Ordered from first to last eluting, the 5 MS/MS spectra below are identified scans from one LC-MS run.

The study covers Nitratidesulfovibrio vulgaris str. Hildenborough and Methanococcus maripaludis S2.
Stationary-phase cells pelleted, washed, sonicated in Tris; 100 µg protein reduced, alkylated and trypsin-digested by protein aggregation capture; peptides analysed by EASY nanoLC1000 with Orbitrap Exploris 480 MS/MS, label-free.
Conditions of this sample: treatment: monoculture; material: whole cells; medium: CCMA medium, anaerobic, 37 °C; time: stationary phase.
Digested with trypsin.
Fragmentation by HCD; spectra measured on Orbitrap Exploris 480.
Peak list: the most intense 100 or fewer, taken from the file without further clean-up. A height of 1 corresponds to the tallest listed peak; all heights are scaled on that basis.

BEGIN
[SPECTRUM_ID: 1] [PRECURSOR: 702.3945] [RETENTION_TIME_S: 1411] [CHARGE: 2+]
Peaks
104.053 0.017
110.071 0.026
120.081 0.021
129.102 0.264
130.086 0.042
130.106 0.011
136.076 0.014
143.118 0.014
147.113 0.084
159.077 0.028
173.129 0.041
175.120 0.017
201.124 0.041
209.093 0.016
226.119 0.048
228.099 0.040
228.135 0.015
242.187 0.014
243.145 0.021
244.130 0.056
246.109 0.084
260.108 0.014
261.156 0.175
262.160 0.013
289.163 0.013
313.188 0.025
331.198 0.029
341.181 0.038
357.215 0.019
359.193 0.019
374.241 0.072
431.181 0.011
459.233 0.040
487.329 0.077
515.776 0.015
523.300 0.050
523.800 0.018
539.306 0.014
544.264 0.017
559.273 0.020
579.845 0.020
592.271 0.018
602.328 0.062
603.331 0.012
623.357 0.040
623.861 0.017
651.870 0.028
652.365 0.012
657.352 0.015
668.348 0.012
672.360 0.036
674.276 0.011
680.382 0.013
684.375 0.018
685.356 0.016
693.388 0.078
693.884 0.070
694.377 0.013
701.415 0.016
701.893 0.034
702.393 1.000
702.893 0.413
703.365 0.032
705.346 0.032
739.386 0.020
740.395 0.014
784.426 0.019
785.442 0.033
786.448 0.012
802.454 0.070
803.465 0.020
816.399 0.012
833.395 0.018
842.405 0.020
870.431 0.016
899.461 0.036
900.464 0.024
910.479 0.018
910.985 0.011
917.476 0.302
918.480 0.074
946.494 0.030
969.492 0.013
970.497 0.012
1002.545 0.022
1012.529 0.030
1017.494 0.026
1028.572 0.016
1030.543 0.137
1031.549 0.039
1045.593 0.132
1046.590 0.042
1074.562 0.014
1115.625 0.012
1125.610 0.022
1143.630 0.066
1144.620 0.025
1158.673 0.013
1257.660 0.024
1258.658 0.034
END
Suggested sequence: TGSIKDTVDILNK (confidence 99%)
Formula: C60H106N16O22; Calculated mass: 1402.7668 Da; Explained intensity: 72%; Cleavages seen: 8 of 12; Protein match: dolichyl-phosphooligosaccharide-protein glycotransferase (MMP1424, Q6LXC8); Residues: 606-618; Taxon: Methanococcus maripaludis; Observed mass: 1402.774 Da
Ions assigned:
y(1) 147.113
y(2) 261.156
y(3) 374.241
y(4) 487.329
y(9) 1045.593
y(9)^2 523.300
y(10) 1158.673
y(10)^2 579.845
y(11)^2 623.357
y(12)^2 651.870
b(2) 159.077
b(3) 246.109
b(4) 359.193
b(9)^2 459.233
b(10) 1030.543
b(10)^2 515.776
b(11) 1143.630
b(12) 1257.660
y(1)-H2O 129.102
y(1)-NH3 130.086
y(2)-H2O 243.145
y(2)-NH3 244.130
y(3)-NH3 357.215
y(7)-NH3 785.442
y(9)-NH3 1028.572
b(3)-H2O 228.099
b(4)-H2O 341.181
b(7)-H2O 685.356
b(8)-H2O 784.426
b(10)-H2O 1012.529
b(11)-H2O 1125.610
a(4) 331.198
a(10) 1002.545
a(11) 1115.625
precursor-H2O^2 693.388
precursor^2 702.393
internal SI-CO 173.129
internal SI 201.124
internal LN 228.135
internal IK 242.187
internal DTVD 431.181
y(1)-H2O+i 130.106
y(2)+i 262.160
y(9)^2+i 523.800
y(11)^2+i 623.861
precursor-H2O^2+i 693.884
precursor^2+i 702.893
y(7)-NH3+i 786.448
b(10)+i 1031.549
y(9)+i 1046.590
b(12)+i 1258.658

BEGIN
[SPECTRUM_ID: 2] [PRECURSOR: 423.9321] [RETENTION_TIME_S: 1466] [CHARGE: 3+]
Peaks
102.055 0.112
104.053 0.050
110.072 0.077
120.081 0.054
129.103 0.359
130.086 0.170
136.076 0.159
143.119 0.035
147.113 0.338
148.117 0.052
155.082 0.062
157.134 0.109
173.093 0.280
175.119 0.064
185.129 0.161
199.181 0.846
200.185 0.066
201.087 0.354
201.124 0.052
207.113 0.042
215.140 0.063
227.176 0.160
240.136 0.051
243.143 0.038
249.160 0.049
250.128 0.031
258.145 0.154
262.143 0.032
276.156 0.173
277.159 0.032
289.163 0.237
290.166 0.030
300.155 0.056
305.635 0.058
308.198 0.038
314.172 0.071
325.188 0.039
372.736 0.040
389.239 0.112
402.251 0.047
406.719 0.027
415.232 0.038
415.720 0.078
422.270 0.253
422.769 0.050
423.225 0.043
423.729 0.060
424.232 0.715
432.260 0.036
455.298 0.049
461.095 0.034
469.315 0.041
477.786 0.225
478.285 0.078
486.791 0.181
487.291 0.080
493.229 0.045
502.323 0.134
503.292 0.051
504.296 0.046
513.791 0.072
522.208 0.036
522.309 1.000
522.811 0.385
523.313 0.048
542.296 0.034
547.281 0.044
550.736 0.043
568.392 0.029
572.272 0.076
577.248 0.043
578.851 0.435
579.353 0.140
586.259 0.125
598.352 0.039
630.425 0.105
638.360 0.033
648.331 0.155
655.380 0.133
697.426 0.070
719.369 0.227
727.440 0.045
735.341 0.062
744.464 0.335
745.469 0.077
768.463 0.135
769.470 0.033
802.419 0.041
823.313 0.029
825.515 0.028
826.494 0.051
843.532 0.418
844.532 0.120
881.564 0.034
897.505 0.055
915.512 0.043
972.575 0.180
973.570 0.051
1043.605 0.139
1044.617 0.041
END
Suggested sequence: IIAEVNKLIEK (confidence 99%)
Formula: C58H104N14O17; Calculated mass: 1268.7704 Da; Explained intensity: 69%; Cleavages seen: 10 of 10; Protein match: Elongation factor 2 (fusA, Q6LXI2); Residues: 171-181; Taxon: Methanococcus maripaludis; Observed mass: 1268.774 Da
Ions assigned:
y(1) 147.113
y(2) 276.156
y(3) 389.239
y(4) 502.323
y(5) 630.425
y(6) 744.464
y(6)^2 372.736
y(7) 843.532
y(7)^2 422.270
y(8) 972.575
y(8)^2 486.791
y(9) 1043.605
y(9)^2 522.309
y(10)^2 578.851
b(2) 227.176
b(7) 768.463
y(1)-H2O 129.103
y(1)-NH3 130.086
y(2)-H2O 258.145
y(6)-NH3 727.440
y(7)-H2O 825.515
y(8)-H2O^2 477.786
y(9)-NH3^2 513.791
a(2) 199.181
internal IA-CO 157.134
internal AE-CO 173.093
internal IA 185.129
internal AE 201.087
internal AEV 300.155
internal IAE 314.172
internal VNKL 455.298
internal NKLI 469.315
immonium E 102.055
y(1)+i 148.117
a(2)+i 200.185
y(2)+i 277.159
y(7)^2+i 422.769
y(8)-H2O^2+i 478.285
y(8)^2+i 487.291
y(9)^2+i 522.811
y(9)^2+2i 523.313
y(10)^2+i 579.353
y(6)+i 745.469
b(7)+i 769.470
y(7)+i 844.532
y(8)+i 973.570
y(9)+i 1044.617

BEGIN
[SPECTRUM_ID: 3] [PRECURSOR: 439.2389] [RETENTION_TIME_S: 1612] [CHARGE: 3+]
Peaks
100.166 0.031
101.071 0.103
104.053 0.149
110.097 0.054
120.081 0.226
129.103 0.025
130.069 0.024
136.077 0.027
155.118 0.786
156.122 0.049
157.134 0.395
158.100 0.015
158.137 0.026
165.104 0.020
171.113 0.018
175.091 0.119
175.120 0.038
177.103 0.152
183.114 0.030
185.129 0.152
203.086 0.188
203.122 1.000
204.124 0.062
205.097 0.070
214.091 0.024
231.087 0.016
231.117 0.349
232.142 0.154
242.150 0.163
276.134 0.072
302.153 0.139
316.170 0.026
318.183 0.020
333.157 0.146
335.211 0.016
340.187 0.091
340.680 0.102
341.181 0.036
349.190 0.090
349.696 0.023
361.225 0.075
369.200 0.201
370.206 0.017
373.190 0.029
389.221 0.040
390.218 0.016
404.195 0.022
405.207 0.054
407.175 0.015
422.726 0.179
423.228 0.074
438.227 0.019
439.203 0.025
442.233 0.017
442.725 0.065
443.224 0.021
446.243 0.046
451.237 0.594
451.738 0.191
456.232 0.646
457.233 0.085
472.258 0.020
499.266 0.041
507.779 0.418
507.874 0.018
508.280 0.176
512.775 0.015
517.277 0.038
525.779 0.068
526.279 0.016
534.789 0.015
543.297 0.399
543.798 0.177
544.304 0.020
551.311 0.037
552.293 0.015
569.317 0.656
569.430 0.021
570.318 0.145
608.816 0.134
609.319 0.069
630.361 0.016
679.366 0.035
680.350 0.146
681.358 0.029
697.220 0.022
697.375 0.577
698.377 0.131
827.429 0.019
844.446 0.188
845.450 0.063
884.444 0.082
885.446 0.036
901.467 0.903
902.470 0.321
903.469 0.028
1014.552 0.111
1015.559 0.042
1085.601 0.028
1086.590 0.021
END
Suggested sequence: VMALGFQLSHGR (confidence 99%)
Formula: C58H94N18O15S; Calculated mass: 1314.6867 Da; Explained intensity: 87%; Cleavages seen: 11 of 11; Protein match: Fructose-1,6-bisphosphate aldolase/phosphatase (fbp, Q6M0F4); Residues: 292-303; Taxon: Methanococcus maripaludis; Observed mass: 1314.695 Da
Ions assigned:
y(1) 175.120
y(2) 232.142
y(3) 369.200
y(4) 456.232
y(5) 569.317
y(6) 697.375
y(6)^2 349.190
y(7) 844.446
y(7)^2 422.726
y(8) 901.467
y(8)^2 451.237
y(9) 1014.552
y(9)^2 507.779
y(10)^2 543.297
y(11)^2 608.816
b(2) 231.117
b(3) 302.153
b(5) 472.258
y(5)-H2O 551.311
y(5)-NH3 552.293
y(6)-H2O 679.366
y(6)-NH3 680.350
y(6)-H2O^2 340.187
y(6)-NH3^2 340.680
y(8)-NH3 884.444
y(8)-H2O^2 442.233
y(8)-NH3^2 442.725
y(9)-NH3^2 499.266
y(10)-NH3^2 534.789
a(2) 203.122
internal AL-CO 157.134
internal LG 171.113
internal MA-CO 175.091
internal GF-CO 177.103
internal AL 185.129
internal MA 203.086
internal GF 205.097
internal QL 242.150
internal FQ 276.134
internal MAL 316.170
internal LGF 318.183
internal GFQ 333.157
internal MALG 373.190
internal FQL 389.221
internal LGFQ 446.243
immonium Q 101.071
immonium M 104.053
immonium F 120.081
internal AL-CO+i 158.137
a(2)+i 204.124
y(6)-NH3^2+i 341.181
y(3)+i 370.206
y(7)^2+i 423.228
y(8)-NH3^2+i 443.224
y(8)^2+i 451.738
y(4)+i 457.233
y(9)^2+i 508.280
y(10)^2+i 543.798
y(10)^2+2i 544.304
y(5)+i 570.318
y(11)^2+i 609.319
y(6)-NH3+i 681.358
y(6)+i 698.377
y(7)+i 845.450
y(8)-NH3+i 885.446
y(8)+i 902.470
y(8)+2i 903.469
y(9)+i 1015.559

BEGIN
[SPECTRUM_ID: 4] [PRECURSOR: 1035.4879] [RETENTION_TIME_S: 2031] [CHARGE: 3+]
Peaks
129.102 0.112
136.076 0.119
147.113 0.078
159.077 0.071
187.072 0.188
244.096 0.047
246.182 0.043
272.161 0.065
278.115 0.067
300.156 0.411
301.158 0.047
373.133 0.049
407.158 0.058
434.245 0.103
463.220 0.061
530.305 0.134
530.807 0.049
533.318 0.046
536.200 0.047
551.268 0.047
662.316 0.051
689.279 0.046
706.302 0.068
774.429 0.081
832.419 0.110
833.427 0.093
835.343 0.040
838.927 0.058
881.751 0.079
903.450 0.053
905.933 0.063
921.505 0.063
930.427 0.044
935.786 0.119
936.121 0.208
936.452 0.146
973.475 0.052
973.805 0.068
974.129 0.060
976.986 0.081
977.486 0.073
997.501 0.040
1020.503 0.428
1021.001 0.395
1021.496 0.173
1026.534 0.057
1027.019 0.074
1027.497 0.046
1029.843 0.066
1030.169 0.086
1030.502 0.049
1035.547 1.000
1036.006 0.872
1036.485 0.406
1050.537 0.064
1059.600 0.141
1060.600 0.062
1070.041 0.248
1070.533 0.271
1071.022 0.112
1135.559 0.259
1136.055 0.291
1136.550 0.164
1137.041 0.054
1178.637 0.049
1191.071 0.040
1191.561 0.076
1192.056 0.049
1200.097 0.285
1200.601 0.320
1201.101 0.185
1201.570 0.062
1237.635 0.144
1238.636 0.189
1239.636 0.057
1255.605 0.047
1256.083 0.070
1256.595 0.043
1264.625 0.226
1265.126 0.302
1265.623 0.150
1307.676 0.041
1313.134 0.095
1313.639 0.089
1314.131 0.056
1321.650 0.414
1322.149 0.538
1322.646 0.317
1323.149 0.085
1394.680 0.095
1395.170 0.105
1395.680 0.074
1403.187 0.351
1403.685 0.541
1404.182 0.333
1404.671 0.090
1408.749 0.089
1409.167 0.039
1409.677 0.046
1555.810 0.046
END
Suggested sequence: DAIYNEEMVSFENKEMDQREIVGMVK (confidence 99%)
Formula: C132H210N34O46S3; Calculated mass: 3103.4301 Da; Explained intensity: 34%; Cleavages seen: 15 of 25; Protein match: Argininosuccinate synthase (argG, P61527); Residues: 357-382; Taxon: Methanococcus maripaludis; Observed mass: 3103.442 Da
Ions assigned:
y(1) 147.113
y(2) 246.182
y(4) 434.245
y(5) 533.318
y(9) 1059.600
y(9)^2 530.305
y(14)^2 838.927
y(15)^2 903.450
y(16)^2 976.986
y(17)^2 1020.503
y(18)^2 1070.041
y(19)^2 1135.559
b(2) 187.072
b(3) 300.156
b(4) 463.220
b(6) 706.302
b(7) 835.343
y(1)-H2O 129.102
y(20)-H2O^2 1191.071
y(20)-NH3^2 1191.561
y(21)-H2O^2 1255.605
y(21)-NH3^2 1256.083
b(6)-NH3 689.279
a(2) 159.077
a(3) 272.161
internal YN 278.115
internal NEE 373.133
internal YNE 407.158
internal YNEE 536.200
immonium Y 136.076
b(3)+i 301.158
y(9)^2+i 530.807
y(16)^2+i 977.486
y(17)^2+i 1021.001
y(17)^2+2i 1021.496
y(9)+i 1060.600
y(18)^2+i 1070.533
y(19)^2+i 1136.055
y(19)^2+2i 1136.550
y(20)-NH3^2+i 1192.056
y(21)-NH3^2+i 1256.595
Looks chimeric with: AAEDKFGLPEIAYISTESK/2 at m/z 1035.03, with y(5) 551.268, b(6) 662.316, b(8) 832.419, y(11) 1237.635

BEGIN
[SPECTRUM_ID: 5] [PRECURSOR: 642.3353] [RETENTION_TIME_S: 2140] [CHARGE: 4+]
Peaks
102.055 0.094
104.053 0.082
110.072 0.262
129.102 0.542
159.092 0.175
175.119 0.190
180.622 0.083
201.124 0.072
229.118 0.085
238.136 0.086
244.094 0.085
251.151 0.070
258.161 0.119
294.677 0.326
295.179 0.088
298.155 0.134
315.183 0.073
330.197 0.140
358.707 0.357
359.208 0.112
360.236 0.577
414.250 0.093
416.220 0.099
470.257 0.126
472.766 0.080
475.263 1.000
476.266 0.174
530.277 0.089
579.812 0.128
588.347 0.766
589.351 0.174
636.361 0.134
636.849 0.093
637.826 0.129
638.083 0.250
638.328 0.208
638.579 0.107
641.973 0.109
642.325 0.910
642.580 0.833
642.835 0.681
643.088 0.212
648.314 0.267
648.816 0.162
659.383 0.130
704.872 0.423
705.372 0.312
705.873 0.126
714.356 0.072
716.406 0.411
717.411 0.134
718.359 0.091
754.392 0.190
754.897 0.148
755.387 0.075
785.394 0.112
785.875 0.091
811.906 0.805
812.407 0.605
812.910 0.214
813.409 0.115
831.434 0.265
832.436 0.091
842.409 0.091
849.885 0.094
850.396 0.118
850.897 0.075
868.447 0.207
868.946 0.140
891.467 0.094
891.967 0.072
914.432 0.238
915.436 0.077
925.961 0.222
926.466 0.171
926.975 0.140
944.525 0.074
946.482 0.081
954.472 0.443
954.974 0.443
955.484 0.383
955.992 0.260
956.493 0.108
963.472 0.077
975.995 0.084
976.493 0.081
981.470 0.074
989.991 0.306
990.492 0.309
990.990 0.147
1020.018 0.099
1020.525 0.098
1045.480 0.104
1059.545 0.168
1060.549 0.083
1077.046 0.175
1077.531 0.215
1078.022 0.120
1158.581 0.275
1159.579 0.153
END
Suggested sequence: KWVNEGAEMLHLVDLDGALDGKR (confidence 99%)
Formula: C112H180N32O35S; Calculated mass: 2565.3010 Da; Explained intensity: 71%; Cleavages seen: 19 of 22; Protein match: 1-(5-phosphoribosyl)-5-[(5-phosphoribosylamino)methylideneamino] imidazole-4-carboxamide isomerase (hisA, P62357); Residues: 38-60; Taxon: Methanococcus maripaludis; Observed mass: 2565.312 Da
Ions assigned:
y(1) 175.119
y(3) 360.236
y(3)^2 180.622
y(4) 475.263
y(4)^2 238.136
y(4)^3 159.092
y(5) 588.347
y(5)^2 294.677
y(6) 659.383
y(6)^2 330.197
y(7) 716.406
y(7)^2 358.707
y(8) 831.434
y(8)^2 416.220
y(9) 944.525
y(9)^2 472.766
y(10) 1059.545
y(10)^2 530.277
y(11)^2 579.812
y(12)^2 636.361
y(13)^3 470.257
y(16)^2 891.467
y(19)^2 1020.018
y(20)^2 1077.046
y(20)^3 718.359
b(2) 315.183
b(3) 414.250
b(6) 714.356
b(7) 785.394
b(8) 914.432
b(9) 1045.480
b(11)^2 648.314
b(13)^2 754.392
b(14)^2 811.906
b(15)^2 868.447
b(16)^2 925.961
b(17)^2 954.472
b(18)^2 989.991
y(18)-H2O^2 946.482
b(2)-NH3 298.155
b(18)-NH3^2 981.470
precursor-H2O^4 637.826
precursor-NH3^4 638.083
internal DL-CO 201.124
internal DL 229.118
internal NE 244.094
internal LH 251.151
immonium E 102.055
immonium M 104.053
immonium H 110.072
y(5)^2+i 295.179
y(7)^2+i 359.208
y(4)+i 476.266
y(5)+i 589.351
precursor-NH3^4+i 638.328
precursor-NH3^4+2i 638.579
b(11)^2+i 648.816
y(7)+i 717.411
b(13)^2+i 754.897
b(14)^2+i 812.407
b(14)^2+2i 812.910
b(14)^2+3i 813.409
y(8)+i 832.436
b(15)^2+i 868.946
y(16)^2+i 891.967
b(8)+i 915.436
b(16)^2+i 926.466
b(16)^2+2i 926.975
b(17)^2+i 954.974
b(17)^2+2i 955.484
b(17)^2+3i 955.992
b(18)^2+i 990.492
b(18)^2+2i 990.990
y(19)^2+i 1020.525
y(10)+i 1060.549